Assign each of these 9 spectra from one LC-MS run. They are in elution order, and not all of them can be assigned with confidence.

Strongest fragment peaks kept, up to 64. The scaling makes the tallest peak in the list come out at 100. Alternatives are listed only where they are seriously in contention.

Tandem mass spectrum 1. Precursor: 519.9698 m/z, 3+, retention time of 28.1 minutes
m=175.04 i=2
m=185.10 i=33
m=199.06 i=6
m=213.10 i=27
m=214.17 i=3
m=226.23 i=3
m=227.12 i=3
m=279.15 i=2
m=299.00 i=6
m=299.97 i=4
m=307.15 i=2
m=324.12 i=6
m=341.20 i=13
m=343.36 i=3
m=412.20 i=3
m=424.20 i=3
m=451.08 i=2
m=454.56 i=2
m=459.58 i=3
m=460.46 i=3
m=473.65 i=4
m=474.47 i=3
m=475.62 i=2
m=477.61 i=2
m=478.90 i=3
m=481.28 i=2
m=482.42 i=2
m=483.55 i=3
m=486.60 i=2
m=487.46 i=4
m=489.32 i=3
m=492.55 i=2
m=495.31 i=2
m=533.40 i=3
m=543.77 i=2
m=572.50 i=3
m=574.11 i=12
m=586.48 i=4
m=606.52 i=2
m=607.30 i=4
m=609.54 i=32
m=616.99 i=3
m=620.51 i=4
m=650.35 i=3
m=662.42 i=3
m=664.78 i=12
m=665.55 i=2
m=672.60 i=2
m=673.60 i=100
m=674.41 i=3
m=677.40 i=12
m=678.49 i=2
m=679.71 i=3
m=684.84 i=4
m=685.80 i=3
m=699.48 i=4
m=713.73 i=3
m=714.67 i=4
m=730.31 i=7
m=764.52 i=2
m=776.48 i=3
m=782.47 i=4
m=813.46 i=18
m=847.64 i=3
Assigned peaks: {"y7": 677.40, "y8 +V": 776.48, "y9 2+ +A": 424.20, "y12 2+ +TVV": 574.11, "y13 2+ +A": 609.54, "y14 2+ +Q": 673.60, "b2 +VL": 213.10, "b3 +Q": 341.20, "b4 +A": 412.20, "b8": 782.47, "b5-H2O": 495.31, "a2": 185.10, "y14-NH3 2+ or y14-H2O 2+": 664.78, "y7 isotope": 678.49}
Top hit: VLQATVVAVGSGSK(cam)GK, 65%; or VLQATVVAVGSGSKGK(cam), 5%; or something unlisted, 30%

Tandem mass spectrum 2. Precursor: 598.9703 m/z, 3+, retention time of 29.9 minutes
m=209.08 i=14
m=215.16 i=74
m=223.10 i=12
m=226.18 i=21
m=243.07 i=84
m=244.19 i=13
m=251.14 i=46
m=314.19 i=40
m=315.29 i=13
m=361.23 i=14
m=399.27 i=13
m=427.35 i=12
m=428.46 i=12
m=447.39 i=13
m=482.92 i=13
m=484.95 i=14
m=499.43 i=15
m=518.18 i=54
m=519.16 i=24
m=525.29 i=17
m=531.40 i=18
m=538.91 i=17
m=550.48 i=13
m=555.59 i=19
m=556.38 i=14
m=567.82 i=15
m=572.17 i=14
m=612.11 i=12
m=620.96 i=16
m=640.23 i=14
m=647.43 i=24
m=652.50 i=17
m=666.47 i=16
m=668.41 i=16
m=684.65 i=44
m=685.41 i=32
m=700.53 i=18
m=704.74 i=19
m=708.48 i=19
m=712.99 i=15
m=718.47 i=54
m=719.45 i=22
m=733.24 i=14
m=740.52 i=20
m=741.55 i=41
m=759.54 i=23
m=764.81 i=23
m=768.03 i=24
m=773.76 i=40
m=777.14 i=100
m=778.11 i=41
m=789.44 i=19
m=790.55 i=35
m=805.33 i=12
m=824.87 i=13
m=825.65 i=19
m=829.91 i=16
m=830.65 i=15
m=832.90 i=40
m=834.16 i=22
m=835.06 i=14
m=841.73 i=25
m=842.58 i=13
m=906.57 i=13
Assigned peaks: none made
Top hit: unknown

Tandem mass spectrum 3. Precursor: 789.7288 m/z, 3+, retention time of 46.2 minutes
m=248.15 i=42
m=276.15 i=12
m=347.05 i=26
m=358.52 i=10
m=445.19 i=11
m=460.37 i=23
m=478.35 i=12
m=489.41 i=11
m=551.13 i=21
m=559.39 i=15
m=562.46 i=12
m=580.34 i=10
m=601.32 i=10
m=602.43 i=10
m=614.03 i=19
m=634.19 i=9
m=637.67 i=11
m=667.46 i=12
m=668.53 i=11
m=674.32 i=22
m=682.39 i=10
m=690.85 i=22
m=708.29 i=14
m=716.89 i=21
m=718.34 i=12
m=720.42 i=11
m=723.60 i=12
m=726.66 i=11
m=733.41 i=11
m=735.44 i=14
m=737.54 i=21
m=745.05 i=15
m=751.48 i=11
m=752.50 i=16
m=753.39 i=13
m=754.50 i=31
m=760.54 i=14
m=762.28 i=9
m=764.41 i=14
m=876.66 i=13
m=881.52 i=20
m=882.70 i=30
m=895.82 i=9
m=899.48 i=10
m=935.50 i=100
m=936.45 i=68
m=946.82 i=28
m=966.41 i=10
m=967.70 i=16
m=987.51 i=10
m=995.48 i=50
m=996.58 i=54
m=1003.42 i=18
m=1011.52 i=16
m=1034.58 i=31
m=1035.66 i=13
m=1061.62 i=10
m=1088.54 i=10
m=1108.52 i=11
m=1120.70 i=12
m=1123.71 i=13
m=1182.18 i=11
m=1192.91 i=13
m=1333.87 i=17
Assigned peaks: {"y2 +TK": 248.15, "y6": 752.50, "y7 +E": 881.52, "y8 +N": 995.48, "y9 +K": 1123.71, "y9 2+": 562.46, "y11 +PL": 1333.87, "y11 2+": 667.46, "y12 2+ +V": 716.89, "y15 2+ +ESD": 882.70, "y18 3+ +FEK": 723.60, "b6": 733.41, "b8 +SD": 935.50, "b9 +V": 1034.58, "b11-H2O 2+": 614.03, "y16 2+ or b16 2+": 946.82, "b8 isotope": 936.45, "b9 isotope": 1035.66}
Top hit: (cam)-AAFEKESDVPLKNEEFEVTK, 35%; or AAFEK(cam)ESDVPLKNEEFEVTK, 20%; or AAFE(cam)KESDVPLKNEEFEVTK, 10%; or something unlisted, 35%

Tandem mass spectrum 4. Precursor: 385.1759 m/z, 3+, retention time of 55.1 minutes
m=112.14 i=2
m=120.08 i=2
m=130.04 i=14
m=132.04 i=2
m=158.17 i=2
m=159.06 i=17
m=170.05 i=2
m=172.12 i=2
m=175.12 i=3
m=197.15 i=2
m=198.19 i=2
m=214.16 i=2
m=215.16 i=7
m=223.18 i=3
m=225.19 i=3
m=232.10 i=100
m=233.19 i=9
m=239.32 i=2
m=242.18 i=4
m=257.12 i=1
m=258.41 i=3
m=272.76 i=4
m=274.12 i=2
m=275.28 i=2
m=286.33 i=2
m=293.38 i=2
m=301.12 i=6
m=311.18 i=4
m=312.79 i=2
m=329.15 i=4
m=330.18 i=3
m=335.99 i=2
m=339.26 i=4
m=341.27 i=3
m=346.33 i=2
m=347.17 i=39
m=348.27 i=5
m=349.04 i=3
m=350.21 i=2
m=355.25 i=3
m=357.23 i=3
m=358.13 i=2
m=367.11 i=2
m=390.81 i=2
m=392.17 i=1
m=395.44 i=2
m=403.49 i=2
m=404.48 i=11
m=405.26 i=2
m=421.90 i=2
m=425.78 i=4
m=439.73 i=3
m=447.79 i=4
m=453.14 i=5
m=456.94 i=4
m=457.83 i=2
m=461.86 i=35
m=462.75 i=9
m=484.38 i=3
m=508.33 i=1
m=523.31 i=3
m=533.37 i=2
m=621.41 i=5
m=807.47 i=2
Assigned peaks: {"y1 +R": 175.12, "y2 +G": 232.10, "b8 2+": 461.86, "b7 2+ or y7-H2O 2+": 404.48}
Top hit: EVVEEAENGR, carrying a sodium ion in place of a proton (+21.982 Da) at an undetermined site, 50%; or GRFSDEDATR, 10%; or something unlisted, 40%

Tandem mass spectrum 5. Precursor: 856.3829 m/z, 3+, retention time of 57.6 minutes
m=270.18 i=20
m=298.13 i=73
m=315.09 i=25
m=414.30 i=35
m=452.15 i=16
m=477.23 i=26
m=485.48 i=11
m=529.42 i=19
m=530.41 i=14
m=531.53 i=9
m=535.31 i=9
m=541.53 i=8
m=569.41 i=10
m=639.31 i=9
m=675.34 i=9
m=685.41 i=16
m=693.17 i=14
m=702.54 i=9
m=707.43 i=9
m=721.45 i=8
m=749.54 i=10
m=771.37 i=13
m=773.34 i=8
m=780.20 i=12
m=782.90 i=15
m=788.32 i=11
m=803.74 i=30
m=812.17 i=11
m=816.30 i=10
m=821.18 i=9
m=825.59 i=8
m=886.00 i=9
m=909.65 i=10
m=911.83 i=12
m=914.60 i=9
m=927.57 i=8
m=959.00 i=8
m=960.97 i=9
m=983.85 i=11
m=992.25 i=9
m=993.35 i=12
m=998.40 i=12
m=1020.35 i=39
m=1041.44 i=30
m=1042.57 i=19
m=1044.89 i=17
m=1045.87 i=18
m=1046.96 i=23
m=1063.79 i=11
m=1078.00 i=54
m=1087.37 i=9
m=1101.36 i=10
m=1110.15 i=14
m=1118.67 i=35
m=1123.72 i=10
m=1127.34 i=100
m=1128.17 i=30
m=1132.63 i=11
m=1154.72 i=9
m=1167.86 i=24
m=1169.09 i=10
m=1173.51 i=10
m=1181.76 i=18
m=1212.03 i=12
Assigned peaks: none made
Top hit: none found

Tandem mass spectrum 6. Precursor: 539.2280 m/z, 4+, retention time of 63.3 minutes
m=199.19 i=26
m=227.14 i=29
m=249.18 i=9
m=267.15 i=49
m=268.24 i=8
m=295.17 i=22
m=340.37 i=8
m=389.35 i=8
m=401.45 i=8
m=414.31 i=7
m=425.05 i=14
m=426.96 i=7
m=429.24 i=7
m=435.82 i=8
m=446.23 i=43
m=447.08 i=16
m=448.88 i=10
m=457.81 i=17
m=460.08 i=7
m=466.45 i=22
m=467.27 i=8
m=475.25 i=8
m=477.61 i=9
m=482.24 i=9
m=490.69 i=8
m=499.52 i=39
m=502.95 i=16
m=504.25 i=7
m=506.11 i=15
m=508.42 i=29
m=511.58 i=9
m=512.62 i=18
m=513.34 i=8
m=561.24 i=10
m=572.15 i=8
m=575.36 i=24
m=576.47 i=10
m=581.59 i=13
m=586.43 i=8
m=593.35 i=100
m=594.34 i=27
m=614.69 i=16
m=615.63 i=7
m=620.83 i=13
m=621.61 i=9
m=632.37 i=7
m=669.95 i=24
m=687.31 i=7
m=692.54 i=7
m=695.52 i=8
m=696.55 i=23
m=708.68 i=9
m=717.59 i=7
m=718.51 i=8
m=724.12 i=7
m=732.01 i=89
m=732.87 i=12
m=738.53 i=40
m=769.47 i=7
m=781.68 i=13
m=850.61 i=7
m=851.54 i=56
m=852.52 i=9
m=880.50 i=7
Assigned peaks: {"y4": 446.23, "y5 +M(ox)": 593.35, "y6 +V": 692.54, "y11 2+": 581.59, "y13 2+ +DL": 695.52, "y14 2+ +G": 724.12, "y17 3+ +EHF": 620.83, "b2 +FF": 295.17, "b4 +EH": 561.24, "b7 +FGD": 880.50, "b12 2+": 696.55, "b13 2+ +A": 732.01, "b14 2+ +V": 781.68, "y4-NH3": 429.24, "a2": 267.15, "y5-H2O or b10-H2O 2+": 575.36, "y4 isotope": 447.08, "y5 isotope": 594.34}
Top hit: FFEHFGDLSSADAVM(ox)NNAK and a calcium ion in place of two protons (+37.947 Da), position not fixed by the fragments, 90%

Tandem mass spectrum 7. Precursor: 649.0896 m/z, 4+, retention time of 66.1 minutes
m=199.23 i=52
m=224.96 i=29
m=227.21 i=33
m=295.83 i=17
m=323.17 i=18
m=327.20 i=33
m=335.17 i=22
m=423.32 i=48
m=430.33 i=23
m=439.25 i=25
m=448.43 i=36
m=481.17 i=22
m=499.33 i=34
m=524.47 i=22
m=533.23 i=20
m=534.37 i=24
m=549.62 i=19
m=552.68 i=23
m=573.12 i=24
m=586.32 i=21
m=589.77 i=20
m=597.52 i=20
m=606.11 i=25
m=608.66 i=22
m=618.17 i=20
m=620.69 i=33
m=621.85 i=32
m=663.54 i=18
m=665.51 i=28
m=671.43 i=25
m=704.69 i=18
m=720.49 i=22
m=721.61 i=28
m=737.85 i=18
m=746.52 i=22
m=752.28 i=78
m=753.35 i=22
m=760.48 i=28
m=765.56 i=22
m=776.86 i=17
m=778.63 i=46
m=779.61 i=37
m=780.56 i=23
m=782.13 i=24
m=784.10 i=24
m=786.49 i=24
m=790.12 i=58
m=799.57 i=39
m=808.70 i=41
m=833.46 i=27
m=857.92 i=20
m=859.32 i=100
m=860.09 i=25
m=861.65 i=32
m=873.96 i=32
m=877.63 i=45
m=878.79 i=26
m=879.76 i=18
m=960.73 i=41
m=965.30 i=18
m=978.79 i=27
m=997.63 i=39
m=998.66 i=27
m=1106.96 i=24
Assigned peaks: {"y4": 423.32, "y5 +T": 524.47, "y6 +F": 671.43, "y7 +D": 786.49, "y9 +PN": 997.63, "y9 2+": 499.33, "y13 2+": 752.28, "y14 2+ +L": 808.70, "y15 2+ +T": 859.32, "y17 2+ +LV": 965.30, "b2 +LL": 227.21, "b6": 665.51, "b7 +L": 778.63, "b8 +V": 877.63, "b9 +T": 978.79, "b5-H2O": 534.37, "b9-H2O": 960.73, "b13-H2O 2+": 721.61, "a2": 199.23, "b11-H2O 2+ or y15 3+": 573.12, "y21 3+ or b14-H2O 2+": 790.12, "b8 isotope": 878.79, "y9 isotope": 998.66}
Top hit: LLSHTLLVTLAC(cam)HHPNDFTPAVH, 99%

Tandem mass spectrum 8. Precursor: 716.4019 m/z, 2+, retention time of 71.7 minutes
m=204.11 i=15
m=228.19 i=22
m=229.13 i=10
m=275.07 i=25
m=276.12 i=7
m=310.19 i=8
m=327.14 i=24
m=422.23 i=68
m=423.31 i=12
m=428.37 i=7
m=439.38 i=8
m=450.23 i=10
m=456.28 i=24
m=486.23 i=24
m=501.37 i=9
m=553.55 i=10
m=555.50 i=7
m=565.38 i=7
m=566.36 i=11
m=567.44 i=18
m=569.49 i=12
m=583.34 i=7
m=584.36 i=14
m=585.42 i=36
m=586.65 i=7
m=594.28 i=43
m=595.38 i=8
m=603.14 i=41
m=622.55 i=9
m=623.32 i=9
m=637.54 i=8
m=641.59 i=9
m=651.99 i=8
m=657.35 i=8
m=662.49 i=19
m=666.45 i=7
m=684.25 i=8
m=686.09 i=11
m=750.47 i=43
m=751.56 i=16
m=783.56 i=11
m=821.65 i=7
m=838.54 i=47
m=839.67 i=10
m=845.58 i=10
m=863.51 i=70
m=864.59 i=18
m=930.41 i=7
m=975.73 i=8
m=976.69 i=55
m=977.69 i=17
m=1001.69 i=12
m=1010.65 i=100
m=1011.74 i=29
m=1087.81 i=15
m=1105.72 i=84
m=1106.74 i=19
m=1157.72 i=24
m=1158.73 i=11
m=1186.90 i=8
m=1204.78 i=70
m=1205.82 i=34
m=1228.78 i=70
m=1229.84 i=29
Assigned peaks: none made
Top hit: unidentified

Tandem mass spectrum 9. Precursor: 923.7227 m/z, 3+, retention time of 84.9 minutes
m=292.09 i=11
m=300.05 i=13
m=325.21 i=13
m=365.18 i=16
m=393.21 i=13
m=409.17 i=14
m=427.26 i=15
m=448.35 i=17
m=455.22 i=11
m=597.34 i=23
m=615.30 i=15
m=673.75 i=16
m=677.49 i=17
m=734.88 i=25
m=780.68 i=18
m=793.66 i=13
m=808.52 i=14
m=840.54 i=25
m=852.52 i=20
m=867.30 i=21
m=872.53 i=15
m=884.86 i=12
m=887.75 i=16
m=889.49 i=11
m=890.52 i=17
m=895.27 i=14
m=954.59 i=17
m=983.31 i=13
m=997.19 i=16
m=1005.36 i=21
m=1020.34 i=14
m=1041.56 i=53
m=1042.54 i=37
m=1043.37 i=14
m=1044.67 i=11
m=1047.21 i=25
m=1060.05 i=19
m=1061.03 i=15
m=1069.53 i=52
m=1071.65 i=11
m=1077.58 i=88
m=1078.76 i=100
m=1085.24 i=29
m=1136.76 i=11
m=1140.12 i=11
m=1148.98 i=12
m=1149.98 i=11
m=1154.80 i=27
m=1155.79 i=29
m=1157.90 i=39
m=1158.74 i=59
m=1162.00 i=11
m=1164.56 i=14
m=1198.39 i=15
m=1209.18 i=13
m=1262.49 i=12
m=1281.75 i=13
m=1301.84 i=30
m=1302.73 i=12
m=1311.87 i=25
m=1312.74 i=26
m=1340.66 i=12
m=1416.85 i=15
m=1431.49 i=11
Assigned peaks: {"y4": 448.35, "y6 +QT": 677.49, "y7 +Y": 840.54, "y8 +N": 954.59, "y9 +S": 1041.56, "y10 +L": 1154.80, "y11 +F": 1301.84, "y19 2+": 1077.58, "y20 2+ +C(cam)": 1157.90, "y23 2+ +GSY": 1311.87, "b4": 455.22, "b5 +C(cam)": 615.30, "b13 2+": 734.88, "b14 2+ +F": 808.52, "b18 2+": 1047.21, "b5-H2O": 597.34, "y9 isotope": 1042.54, "y11 isotope": 1302.73}
Top hit: FGSYC(cam)PTTC(cam)GIADFLSNYQTSVDK plus a potassium ion in place of a proton (+37.956 Da), site not determined, 40%; or something unlisted, 60%

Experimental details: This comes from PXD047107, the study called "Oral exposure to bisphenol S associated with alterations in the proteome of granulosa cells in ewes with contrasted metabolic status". Derived from Ovis aries. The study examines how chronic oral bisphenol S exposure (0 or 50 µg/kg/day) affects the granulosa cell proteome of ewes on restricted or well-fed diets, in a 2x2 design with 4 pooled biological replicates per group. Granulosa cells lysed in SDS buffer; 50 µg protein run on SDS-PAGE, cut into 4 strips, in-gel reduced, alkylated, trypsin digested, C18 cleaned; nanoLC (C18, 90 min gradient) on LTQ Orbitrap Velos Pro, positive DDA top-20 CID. Conditions of this sample: strain: Ile-de-France; material: granulosa cells from preovulatory follicles; fraction: gel band 4. Proteins were digested with trypsin. What were the spectra measured on? LTQ Orbitrap Velos. Fragment tolerance: 0.5 m/z.